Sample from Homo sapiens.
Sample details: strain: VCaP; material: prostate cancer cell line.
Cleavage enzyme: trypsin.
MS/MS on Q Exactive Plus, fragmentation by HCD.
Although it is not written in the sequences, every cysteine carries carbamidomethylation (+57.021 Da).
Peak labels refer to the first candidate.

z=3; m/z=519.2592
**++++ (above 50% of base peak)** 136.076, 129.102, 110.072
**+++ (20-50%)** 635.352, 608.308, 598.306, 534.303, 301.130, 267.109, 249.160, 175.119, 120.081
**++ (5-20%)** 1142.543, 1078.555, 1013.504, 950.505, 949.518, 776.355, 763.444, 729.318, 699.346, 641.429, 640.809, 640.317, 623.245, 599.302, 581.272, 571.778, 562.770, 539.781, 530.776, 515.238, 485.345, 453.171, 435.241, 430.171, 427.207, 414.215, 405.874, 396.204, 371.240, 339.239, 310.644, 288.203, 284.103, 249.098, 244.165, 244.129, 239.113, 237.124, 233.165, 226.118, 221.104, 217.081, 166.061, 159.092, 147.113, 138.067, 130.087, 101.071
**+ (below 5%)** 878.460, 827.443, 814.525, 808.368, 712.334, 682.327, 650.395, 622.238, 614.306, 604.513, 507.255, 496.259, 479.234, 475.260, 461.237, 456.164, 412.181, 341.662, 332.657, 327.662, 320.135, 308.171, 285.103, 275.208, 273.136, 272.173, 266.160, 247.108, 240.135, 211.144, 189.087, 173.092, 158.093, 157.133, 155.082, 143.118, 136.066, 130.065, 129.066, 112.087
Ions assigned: [(175.119, "y1"), (288.203, "y2"), (435.241, "y3"), (598.306, "y4"), (699.346, "y5"), (827.443, "y6"), (1013.504, "y8"), (507.255, "y8++"), (1142.543, "y9"), (571.778, "y9++"), (640.317, "y10++"), (427.207, "y10+++"), (414.215, "b3"), (729.318, "b6"), (158.093, "y1-NH3"), (371.240, "y3-CH4SO"), (534.303, "y4-CH4SO"), (581.272, "y4-NH3"), (635.352, "y5-CH4SO"), (682.327, "y5-NH3"), (341.662, "y5-NH3++"), (763.444, "y6-CH4SO"), (475.260, "y8-CH4SO++"), (1078.555, "y9-CH4SO"), (539.781, "y9-CH4SO++"), (562.770, "y9-H2O++"), (608.308, "y10-CH4SO++"), (396.204, "b3-H2O"), (249.160, "a2"), (430.171, "internal YHE"), (453.171, "internal HEAD"), (110.072, "Imm-H"), (112.087, "Imm-R-NH3"), (136.076, "Imm-Y")]
Potential peptides:
  LYHEADKTYM[Oxidation]LR | 0.99
Chemical formula: C69H106N18O21S; Calculated monoisotopic mass: 1554.7501 Da; Bond coverage: 9 of 11; From protein: TIP41-like protein (TIPRL, O75663); Residues: 201-212; Precursor neutral mass: 1554.756 Da; Residues whose order the peaks leave open: L1-Y2, A5-D6